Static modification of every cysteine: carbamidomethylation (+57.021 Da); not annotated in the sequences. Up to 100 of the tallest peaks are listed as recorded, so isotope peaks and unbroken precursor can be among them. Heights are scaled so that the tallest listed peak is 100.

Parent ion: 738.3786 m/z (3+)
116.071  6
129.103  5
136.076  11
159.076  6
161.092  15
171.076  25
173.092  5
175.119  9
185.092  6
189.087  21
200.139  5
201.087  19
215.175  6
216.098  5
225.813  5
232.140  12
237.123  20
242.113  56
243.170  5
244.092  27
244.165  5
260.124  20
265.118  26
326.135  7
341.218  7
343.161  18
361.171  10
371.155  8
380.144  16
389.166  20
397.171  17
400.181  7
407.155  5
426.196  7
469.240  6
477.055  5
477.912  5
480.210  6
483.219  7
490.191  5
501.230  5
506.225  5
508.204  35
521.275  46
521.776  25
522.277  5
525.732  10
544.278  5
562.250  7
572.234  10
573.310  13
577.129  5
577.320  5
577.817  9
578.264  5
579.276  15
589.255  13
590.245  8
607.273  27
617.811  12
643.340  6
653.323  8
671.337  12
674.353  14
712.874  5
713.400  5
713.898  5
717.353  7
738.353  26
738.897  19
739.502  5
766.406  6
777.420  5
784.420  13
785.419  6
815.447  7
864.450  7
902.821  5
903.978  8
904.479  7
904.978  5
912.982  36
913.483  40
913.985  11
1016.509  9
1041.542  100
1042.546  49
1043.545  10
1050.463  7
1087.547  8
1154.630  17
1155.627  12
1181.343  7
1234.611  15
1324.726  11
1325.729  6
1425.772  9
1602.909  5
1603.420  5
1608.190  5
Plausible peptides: {"TSAEPSSGATGLLPEK[GG]GNQVR": "99%"}
Monoisotopic mass: 2212.1084 Da
Precursor mass error: +2.5 ppm
Intensity explained: 54%
Bonds covered: 12 of 20
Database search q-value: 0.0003
Source protein: Predicted UDP-galactose transporter (A0A0F7SRX5)
Residues: 69-89
Residues whose order the peaks leave open: T1-S2, G8-A9, G11-L12, P14-E15, G17-V20
Fragment ions:
- 159.08: internal SA
- 161.09: a2
- 171.08: b2-H2O
- 173.09: internal AT
- 175.12: y1
- 185.09: internal PS
- 189.09: b2
- 201.09: internal AE
- 216.10: internal SGA
- 242.11: b3-H2O
- 260.12: b3
- 361.17: a4
- 371.16: b4-H2O
- 389.17: b4
- 400.18: internal PSSGA
- 469.24: internal PEK[GG]
- 501.23: internal PSSGAT
- 521.28: y8 2+
- 521.78: y8 2+ 13C
- 522.28: y8 2+ 13C2
- 573.31: y5
- 577.82: y9 2+
- 713.40: y12 2+
- 713.90: y12 2+ 13C
- 777.42: y14 2+
- 815.45: y6
- 864.45: y16 2+
- 903.98: y17-H2O 2+
- 904.48: y17-H2O 2+ 13C
- 904.98: y17-H2O 2+ 13C2
- 912.98: y17 2+
- 913.48: y17 2+ 13C
- 913.99: y17 2+ 13C2
- 1041.54: y8
- 1042.55: y8 13C
- 1043.55: y8 13C2
- 1154.63: y9
- 1155.63: y9 13C
- 1324.73: y11
- 1325.73: y11 13C
- 1425.77: y12

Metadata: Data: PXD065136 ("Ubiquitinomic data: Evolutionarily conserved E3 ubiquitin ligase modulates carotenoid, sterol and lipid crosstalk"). Biological source: Phaffia rhodozyma. Proteins were extracted from 12 h cultures in urea buffer, alkylated with iodoacetamide, digested with trypsin and desalted on C18. K-ε-GG peptides were enriched by antibody. Analysis used nanoLC C18 on a Q Exactive HF-X in positive mode, DDA top20 with HCD. Experimental condition: strain: CBS 6938; material: cells; time: 12 h culture; extract: K-ε-GG ubiquitin remnant peptide enrichment. Cleaved with trypsin. Instrument and fragmentation method: Q Exactive HF-X, HCD.